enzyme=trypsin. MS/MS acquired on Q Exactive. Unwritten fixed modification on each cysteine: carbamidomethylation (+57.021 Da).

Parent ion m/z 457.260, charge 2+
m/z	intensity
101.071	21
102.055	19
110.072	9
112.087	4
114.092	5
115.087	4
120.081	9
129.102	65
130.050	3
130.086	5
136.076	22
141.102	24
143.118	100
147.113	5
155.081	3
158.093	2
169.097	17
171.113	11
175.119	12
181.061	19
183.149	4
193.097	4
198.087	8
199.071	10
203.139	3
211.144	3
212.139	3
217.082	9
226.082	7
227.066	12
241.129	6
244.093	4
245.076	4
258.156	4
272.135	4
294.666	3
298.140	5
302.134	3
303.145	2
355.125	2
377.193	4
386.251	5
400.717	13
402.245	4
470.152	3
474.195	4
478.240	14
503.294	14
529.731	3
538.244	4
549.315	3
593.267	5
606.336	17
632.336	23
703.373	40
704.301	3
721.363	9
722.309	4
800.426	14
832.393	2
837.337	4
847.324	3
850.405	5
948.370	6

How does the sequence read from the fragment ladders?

The precursor sits at m/z 457.260 with charge 2+, so the neutral mass is 912.505 Da.

y series read C-terminus first; origin at water plus a proton (19.018):
y1 175.119: +156.101 = R
y3 402.245: +227.126 = a gap that fits A + R, or L/I + N, or Q + V (order open)
y4 503.294: +101.049 = T
y5 632.336: +129.042 = E
y6 703.373: +71.037 = A
y7 800.426: +97.053 = P
Remaining mass between the last y ion and MH+: 113.09 = L/I

So far the sequence reads LPAET<gap 227.126>R, with masses in place of the unread parts. Mass does not tell L from I, so L stands for either.

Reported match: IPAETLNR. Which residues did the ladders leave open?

227.126 Da is LN, whose residues add up to 227.127.
The whole peptide comes to 912.503 Da, against 912.505 measured.

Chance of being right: 0.99
Annotation:
| m/z | ion |
|---|---|
| 703.373 | y6 |
| 632.336 | y5 |
| 102.055 | immonium E |
| 503.294 | y4 |
| 800.426 | y7 |
| 400.717 | y7++ |
| 175.119 | y1 |
| 298.140 | internal PAE |
| 112.087 | immonium R-NH3 |
| 272.135 | y2-NH3 |
| 183.149 | a2 |
| 402.245 | y3 |
| 211.144 | b2 |
| 302.134 | internal AET |
| 158.093 | y1-NH3 |